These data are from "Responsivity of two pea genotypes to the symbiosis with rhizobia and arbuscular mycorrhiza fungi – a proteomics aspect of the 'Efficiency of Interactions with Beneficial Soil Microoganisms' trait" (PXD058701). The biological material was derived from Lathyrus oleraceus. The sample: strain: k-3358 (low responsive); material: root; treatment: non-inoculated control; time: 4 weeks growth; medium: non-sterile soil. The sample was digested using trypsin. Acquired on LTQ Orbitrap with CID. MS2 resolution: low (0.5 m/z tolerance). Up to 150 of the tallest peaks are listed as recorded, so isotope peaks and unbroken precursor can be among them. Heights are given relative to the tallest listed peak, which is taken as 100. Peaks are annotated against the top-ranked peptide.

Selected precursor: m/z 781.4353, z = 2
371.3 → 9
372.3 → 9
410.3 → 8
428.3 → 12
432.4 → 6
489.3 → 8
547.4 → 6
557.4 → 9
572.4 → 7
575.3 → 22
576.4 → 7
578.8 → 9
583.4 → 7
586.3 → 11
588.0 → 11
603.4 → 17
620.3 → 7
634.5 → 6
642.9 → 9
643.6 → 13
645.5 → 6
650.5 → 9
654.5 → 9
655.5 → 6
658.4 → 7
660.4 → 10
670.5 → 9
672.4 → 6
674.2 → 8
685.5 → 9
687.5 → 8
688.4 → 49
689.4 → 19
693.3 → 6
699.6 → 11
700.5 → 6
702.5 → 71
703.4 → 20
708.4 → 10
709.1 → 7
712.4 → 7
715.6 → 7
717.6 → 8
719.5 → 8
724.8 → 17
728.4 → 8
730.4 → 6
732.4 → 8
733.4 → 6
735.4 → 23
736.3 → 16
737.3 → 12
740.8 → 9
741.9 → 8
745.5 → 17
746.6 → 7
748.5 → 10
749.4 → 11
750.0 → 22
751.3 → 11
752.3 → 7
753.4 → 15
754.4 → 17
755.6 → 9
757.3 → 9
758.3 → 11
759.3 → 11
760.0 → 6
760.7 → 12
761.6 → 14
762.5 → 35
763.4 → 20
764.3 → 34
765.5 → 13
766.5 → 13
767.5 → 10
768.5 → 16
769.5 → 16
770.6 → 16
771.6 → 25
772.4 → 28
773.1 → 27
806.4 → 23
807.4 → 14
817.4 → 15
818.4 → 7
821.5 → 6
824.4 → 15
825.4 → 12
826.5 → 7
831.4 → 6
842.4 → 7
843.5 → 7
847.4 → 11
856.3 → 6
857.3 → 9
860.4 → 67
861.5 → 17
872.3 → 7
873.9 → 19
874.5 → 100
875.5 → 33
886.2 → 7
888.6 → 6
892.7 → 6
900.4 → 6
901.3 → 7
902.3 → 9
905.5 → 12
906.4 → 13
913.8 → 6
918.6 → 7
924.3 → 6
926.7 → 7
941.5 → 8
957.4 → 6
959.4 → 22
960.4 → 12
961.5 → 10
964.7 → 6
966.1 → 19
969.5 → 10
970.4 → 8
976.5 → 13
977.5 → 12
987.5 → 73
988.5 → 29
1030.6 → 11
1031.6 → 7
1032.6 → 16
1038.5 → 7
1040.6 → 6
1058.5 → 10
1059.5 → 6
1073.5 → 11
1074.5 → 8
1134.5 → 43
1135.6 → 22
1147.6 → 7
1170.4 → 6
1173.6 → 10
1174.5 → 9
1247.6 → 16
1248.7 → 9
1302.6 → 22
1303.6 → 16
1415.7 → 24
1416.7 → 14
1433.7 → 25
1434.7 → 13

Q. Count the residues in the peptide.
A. The peptide has 14 residues.

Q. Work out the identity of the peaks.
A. 410.3 [b4-H2O]; 428.3 [b4]; 489.3 [y4]; 575.3 [b5]; 576.4 [b5 isotope]; 603.4 [y5]; 688.4 [b6]; 689.4 [b6 isotope]; 702.5 [y6]; 703.4 [y6 isotope]; 728.4 [b7-NH3]; 772.4 [precursor-H2O++]; 817.4 [y7]; 818.4 [y7 isotope]; 842.4 [b8-H2O]; 860.4 [b8]; 861.5 [b8 isotope]; 874.5 [y8]; 875.5 [y8 isotope]; 941.5 [b9-H2O]; 959.4 [b9]; 960.4 [b9 isotope]; 969.5 [y9-H2O]; 987.5 [y9]; 988.5 [y9 isotope]; 1073.5 [b10]; 1074.5 [b10 isotope]; 1134.5 [y10]; 1135.6 [y10 isotope]; 1247.6 [y11]; 1248.7 [y11 isotope]; 1302.6 [b12]; 1303.6 [b12 isotope]; 1415.7 [b13]; 1433.7 [y13]; 1434.7 [y13 isotope]

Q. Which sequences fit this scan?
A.
- KGELFLGDVNTQLK	99%